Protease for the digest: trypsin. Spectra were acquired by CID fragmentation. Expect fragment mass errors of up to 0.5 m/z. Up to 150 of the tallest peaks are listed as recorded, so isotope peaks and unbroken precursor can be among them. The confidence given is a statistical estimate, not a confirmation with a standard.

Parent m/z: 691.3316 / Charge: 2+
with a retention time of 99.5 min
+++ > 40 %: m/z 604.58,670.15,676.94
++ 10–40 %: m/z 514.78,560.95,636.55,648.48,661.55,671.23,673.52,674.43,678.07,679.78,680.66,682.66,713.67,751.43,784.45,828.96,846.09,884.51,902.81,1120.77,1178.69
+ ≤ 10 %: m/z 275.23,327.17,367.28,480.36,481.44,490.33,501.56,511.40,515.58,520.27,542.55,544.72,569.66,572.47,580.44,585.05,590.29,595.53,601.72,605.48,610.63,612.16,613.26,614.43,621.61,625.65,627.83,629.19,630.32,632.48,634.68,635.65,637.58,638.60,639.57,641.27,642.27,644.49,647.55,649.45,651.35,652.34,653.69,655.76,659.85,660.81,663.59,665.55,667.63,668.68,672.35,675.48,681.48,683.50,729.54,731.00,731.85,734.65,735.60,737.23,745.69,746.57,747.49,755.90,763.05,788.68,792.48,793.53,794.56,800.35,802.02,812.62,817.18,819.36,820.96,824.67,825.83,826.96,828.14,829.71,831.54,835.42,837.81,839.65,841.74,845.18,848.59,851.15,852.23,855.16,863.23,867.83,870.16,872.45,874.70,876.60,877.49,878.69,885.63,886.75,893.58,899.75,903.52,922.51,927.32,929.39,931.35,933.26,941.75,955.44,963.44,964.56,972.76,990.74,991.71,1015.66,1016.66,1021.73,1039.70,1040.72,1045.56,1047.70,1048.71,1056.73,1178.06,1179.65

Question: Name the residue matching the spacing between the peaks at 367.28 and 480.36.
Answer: For a gap of 113.08, the match is leucine or isoleucine (L/I), with residue mass 113.08.

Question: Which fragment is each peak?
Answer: y3 = 367.28, y4 = 480.36, b5 = 590.29, y12^2 = 604.58, y6 = 636.55, y6 M+1 = 637.58, prec-18^2 = 682.66, b9-18 = 884.51, b9-18 M+1 = 885.63, y10 = 990.74, y10 M+1 = 991.71, b10 = 1015.66, b10 M+1 = 1016.66, y11 = 1047.70, y11 M+1 = 1048.71, b11 = 1178.69, b11 M+1 = 1179.65

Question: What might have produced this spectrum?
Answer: [Carbamyl]-MC[Carbamidomethyl]GPTGVGVLYGK [strong]

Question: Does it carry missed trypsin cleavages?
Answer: No missed sites.